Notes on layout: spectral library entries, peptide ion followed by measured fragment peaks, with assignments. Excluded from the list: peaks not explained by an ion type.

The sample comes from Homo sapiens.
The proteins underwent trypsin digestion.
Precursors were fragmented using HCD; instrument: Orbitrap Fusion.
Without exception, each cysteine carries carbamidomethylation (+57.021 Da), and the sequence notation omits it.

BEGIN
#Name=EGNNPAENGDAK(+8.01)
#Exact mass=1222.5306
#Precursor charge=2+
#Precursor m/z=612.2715
226.164 0.26 "y2"
283.103 0.13 "b3-H2O"
397.147 0.12 "b4-H2O"
405.197 0.18 "y8(2+)"
512.253 0.23 "y5"
641.300 0.23 "y6"
712.336 0.17 "y7"
791.372 0.13 "y8-H2O"
809.391 1.00 "y8"
923.436 0.12 "y9"
END
Conf.: 0.99

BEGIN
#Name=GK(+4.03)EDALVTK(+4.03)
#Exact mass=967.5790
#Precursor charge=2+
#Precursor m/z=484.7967
133.127 1.00 "y1-H2O"
134.111 0.10 "y1-NH3"
151.138 0.16 "y1"
173.122 0.08 "b2-NH3"
190.149 0.35 "b2"
234.173 0.11 "y2-H2O"
252.185 0.34 "y2"
300.154 0.09 "internal DAL"
301.184 0.06 "b3-H2O"
316.114 0.11 "internal EDA"
319.191 0.09 "b3"
351.254 0.15 "y3"
429.197 0.16 "internal EDAL"
434.218 0.07 "b4"
456.284 0.07 "y8(2+)"
464.339 0.06 "y4"
475.791 0.05 "precursor-H2O(2+)"
535.376 0.18 "y5"
618.339 0.14 "b6"
650.403 0.28 "y6"
717.409 0.13 "b7"
761.436 0.13 "y7-H2O"
779.444 0.90 "y7"
END
Conf.: 0.99

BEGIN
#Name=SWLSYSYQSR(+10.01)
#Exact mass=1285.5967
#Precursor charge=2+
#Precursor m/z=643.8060
136.075 0.27 "imm Y"
159.091 0.08 "imm W"
185.127 0.11 "y1"
201.122 0.08 "internal LS"
246.123 0.53 "a2"
274.118 0.70 "b2"
563.281 0.13 "y4"
650.314 0.27 "y5"
813.367 0.32 "y6"
900.410 1.00 "y7"
1013.496 0.85 "y8"
END
Conf.: 0.99

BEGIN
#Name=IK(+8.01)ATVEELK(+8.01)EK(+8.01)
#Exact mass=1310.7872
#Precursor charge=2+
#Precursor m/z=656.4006
137.117 0.89 "y1-H2O"
250.200 0.15 "b2"
321.239 0.15 "b3"
531.812 0.10 "y9(2+)"
599.862 0.35 "y10(2+)"
791.444 0.17 "y6"
890.521 0.17 "y7"
991.564 0.27 "y8"
1044.597 0.13 "y9-H2O"
1062.599 1.00 "y9"
END
Conf.: 0.99